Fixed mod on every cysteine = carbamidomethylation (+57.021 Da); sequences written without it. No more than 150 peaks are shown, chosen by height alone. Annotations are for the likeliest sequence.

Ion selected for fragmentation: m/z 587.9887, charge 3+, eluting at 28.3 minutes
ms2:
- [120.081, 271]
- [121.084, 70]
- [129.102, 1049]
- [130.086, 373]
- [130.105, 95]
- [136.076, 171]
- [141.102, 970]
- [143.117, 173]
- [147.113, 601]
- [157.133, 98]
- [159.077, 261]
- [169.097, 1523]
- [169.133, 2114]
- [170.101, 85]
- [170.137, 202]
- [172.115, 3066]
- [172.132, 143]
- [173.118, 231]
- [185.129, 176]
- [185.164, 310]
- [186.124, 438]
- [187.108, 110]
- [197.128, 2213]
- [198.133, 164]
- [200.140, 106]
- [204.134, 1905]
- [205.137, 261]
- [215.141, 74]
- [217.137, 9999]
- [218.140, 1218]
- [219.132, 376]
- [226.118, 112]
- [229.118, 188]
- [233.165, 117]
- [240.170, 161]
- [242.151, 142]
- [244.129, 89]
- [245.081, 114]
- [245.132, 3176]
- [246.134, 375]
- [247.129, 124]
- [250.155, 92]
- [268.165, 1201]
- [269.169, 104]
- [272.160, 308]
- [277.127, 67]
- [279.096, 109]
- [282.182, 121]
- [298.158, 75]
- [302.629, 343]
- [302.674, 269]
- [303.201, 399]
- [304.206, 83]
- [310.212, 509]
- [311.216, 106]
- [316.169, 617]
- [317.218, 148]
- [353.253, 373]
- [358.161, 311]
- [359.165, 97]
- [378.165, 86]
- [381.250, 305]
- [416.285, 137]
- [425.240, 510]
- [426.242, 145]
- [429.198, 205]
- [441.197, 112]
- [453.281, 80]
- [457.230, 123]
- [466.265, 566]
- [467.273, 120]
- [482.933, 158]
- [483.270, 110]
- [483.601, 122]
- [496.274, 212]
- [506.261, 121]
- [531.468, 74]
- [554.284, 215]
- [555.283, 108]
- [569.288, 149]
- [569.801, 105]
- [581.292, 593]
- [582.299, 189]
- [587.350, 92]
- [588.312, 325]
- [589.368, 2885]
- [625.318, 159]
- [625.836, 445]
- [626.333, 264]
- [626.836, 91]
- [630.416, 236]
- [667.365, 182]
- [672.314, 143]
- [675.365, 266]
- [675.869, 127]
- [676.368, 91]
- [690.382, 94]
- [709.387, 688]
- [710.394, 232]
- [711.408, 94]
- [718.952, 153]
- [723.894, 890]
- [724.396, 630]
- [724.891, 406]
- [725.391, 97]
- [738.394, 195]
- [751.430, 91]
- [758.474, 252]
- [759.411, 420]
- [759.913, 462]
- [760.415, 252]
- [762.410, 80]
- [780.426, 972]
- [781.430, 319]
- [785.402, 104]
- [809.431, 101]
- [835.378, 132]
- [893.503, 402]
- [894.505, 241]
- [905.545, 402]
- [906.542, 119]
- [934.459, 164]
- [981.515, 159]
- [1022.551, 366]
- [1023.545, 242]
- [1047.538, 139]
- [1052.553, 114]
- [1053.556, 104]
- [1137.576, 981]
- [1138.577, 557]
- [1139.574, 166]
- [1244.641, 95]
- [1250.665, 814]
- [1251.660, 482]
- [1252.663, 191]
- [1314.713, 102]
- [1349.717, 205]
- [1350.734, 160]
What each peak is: y1+ +K = 147.113, y2+ +G = 204.134, y3+ +V = 303.201, y4+ +Y = 466.265, y5+ +D = 581.292, y6+ +K = 709.387, y7+ +A = 780.426, y8+ +L = 893.503, y9+ +E = 1022.551, y10+ +D = 1137.576, y10++ = 569.288, y11+ +I = 1250.665, y11++ = 625.836, y12+ +V = 1349.717, y12++ = 675.365, y13++ +P = 723.894, y13+++ = 482.933, y14++ +A = 759.411, b2+ +MI = 245.132, b3+ +A = 316.169, y1-H2O+ = 129.102, y1-NH3+ = 130.086, y2-H2O+ = 186.124, y2-NH3+ = 187.108, y7-H2O+ = 762.410, b3-H2O+ = 298.158, a2+ = 217.137, AP-CO internal = 141.102, IA-CO internal = 157.133, AP internal = 169.097, PV-CO internal = 169.133, IA internal = 185.129, PV internal = 197.128, AK internal = 200.140, ID internal = 229.118, KD internal = 244.129, APV internal = 268.165, DY internal = 279.096, IAP internal = 282.182, PVI internal = 310.212, IDE internal = 358.161, DYV internal = 378.165, IAPV internal = 381.250, PVID internal = 425.240, DELA internal = 429.198, VIDE internal = 457.230, KDYV internal = 506.261, PVIDE internal = 554.284, PVIDEL internal = 667.365, Y immonium = 136.076, y1-H2O+ isotope = 130.105, AP internal isotope = 170.101, PV-CO internal isotope = 170.137, PV internal isotope = 198.133, y2+ isotope = 205.137, a2+ isotope = 218.140, b2+ isotope = 246.134, APV internal isotope = 269.169, y3+ isotope = 304.206, PVI internal isotope = 311.216, IDE internal isotope = 359.165, PVID internal isotope = 426.242, y4+ isotope = 467.273, y13+++ isotope = 483.270, y13+++ 2nd isotope = 483.601, PVIDE internal isotope = 555.283, y5+ isotope = 582.299, y11++ isotope = 626.333, y11++ 2nd isotope = 626.836, y12++ isotope = 675.869, y12++ 2nd isotope = 676.368, y6+ isotope = 710.394, y13++ isotope = 724.396, y13++ 2nd isotope = 724.891, y13++ 3rd isotope = 725.391, y14++ isotope = 759.913, y14++ 2nd isotope = 760.415, y7+ isotope = 781.430, y8+ isotope = 894.505, y9+ isotope = 1023.545, y10+ isotope = 1138.577, y10+ 2nd isotope = 1139.574, y11+ isotope = 1251.660, y11+ 2nd isotope = 1252.663
Leading candidate: MIAPVIDELAKDYVGK, 0.99
Elemental formula: C80H132N18O24S | Precursor error: +3.4 ppm | Matched intensity: 76% | Bond coverage: 14 of 15 | Protein: Thioredoxin domain-containing protein (LOC100844323, I1ITT3) | Protein's organism: Brachypodium distachyon

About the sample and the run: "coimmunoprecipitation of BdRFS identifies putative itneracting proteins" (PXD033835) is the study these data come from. In terms of species, the sample is from Brachypodium distachyon. Co-IP eluates run briefly on 12.5% SDS-PAGE, excised as single band, reduced, alkylated, in-gel trypsin digested; nanoLC on C18 PepMap 25 cm, 30 min gradient; Q Exactive HF-X top-15 DDA with HCD. Cleavage enzyme: trypsin. The spectra were recorded with HCD fragmentation.